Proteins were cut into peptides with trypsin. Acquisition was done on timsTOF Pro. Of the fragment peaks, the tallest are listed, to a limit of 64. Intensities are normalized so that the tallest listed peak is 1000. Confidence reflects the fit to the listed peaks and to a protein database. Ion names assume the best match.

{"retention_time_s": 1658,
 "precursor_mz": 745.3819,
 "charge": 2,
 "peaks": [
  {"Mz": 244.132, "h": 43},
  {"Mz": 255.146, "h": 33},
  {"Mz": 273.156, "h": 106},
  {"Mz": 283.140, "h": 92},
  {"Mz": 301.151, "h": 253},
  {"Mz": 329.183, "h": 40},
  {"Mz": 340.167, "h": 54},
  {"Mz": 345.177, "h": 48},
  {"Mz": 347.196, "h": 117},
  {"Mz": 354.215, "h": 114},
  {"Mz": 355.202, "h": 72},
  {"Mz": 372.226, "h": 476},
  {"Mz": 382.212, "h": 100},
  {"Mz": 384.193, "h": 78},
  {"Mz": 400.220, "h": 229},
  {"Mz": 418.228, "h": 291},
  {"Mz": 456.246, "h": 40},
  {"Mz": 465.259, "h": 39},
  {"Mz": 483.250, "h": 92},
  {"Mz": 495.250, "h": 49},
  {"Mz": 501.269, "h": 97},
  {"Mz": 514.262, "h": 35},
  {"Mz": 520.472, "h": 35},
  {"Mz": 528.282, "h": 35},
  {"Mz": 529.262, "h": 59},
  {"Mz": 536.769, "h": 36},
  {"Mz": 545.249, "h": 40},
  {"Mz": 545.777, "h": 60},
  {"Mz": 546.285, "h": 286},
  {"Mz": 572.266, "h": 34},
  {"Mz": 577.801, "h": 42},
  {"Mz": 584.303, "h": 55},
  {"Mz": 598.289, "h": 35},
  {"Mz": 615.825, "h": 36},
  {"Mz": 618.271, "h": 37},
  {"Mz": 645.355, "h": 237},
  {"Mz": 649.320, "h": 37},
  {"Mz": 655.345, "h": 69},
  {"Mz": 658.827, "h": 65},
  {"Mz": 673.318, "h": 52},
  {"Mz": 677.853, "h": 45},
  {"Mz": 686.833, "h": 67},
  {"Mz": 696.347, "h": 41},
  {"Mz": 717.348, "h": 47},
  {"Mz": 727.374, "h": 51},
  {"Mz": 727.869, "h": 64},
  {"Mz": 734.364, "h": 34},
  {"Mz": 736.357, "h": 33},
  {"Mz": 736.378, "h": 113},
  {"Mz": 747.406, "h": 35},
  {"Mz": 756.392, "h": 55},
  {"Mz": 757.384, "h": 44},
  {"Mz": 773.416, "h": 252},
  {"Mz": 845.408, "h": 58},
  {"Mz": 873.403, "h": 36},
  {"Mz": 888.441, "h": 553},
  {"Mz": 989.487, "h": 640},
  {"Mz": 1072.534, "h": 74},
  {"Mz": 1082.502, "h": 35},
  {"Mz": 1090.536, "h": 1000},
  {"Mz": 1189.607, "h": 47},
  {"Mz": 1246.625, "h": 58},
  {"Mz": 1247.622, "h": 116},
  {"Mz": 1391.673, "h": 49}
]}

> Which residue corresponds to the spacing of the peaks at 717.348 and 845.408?
The gap amounts to 128.060; the matching residue is glutamine (Q) at residue mass 128.059.

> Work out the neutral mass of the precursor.
1488.749 Da; that is (m/z − 1.00728) times 2.

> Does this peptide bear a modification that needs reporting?
No, there is none to report.

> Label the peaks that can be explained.
y_3 +EAK 347.196; y_4 +A 418.228; y_5 +Q 546.285; y_6 +V 645.355; y_7 +Q 773.416; y_8 +D 888.441; y_9 +T 989.487; y_9^2+ 495.250; y_10 +T 1090.536; y_10^2+ 545.777; y_11 +V 1189.607; y_12 +G 1246.625; b_3 +VGS 244.132; b_4 +G 301.151; b_5 +V 400.220; b_6 +T 501.269; b_8 +TD 717.348; b_9 +Q 845.408; b_11 +VQ 1072.534; y_3-18 329.183; y_5-18 528.282; y_5-17 529.262; y_7-17 756.392; y_10-18^2+ 536.769; y_13-17^2+ 658.827; y_14-18^2+ 686.833; b_4-18 283.140; b_5-18 382.212; b_6-18 483.250; b_7-18 584.303; a_4 273.156; a_5 372.226; parent-18^2+ 736.378; internal-SGVT 345.177

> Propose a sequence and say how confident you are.
  VGSGVTTDQVQAEAK [secure]

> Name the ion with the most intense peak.
What appears at m/z 1090.536 is y_10, namely the last 10 residues (TTDQVQAEAK), charge 1+.

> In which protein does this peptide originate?
Immunoglobulin heavy constant mu (IGHM, P01871), residues 155 to 169 (shared; other genes: 1).